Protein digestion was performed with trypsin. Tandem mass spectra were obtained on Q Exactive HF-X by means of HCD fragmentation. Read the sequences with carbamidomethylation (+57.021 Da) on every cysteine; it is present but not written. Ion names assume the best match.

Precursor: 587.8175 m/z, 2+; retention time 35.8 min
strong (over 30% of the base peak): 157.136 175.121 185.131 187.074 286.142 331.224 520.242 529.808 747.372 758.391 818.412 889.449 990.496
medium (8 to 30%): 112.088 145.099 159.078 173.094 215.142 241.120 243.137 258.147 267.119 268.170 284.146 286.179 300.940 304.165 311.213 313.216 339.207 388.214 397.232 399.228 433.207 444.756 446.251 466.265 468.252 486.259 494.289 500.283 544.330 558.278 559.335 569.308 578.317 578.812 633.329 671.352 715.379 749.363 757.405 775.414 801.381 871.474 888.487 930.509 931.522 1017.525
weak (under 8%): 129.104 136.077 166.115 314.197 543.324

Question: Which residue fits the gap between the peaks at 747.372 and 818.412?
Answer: Delta = 71.040; match: alanine (A) (residue mass 71.037).

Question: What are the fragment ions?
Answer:
175.121,y1
304.165,y2
433.207,y3
520.242,y4
633.329,y5
747.372,y6
818.412,y7
889.449,y8
990.496,y9
185.131,b2
286.179,b3
801.381,y7-NH3
268.170,b3-H2O
339.207,b4-H2O
157.136,a2
578.812,prec-H2O++
145.099,TA-CO internal
173.094,TA internal
215.142,LT internal
112.088,immonium R-NH3

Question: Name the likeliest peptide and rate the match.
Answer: ALTAANLSEER
Assignment confidence: very strong

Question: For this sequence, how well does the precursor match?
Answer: The theoretical value, m/z 587.8068, yields a relative error of +18.3 ppm.

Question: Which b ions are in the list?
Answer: b2 and b3.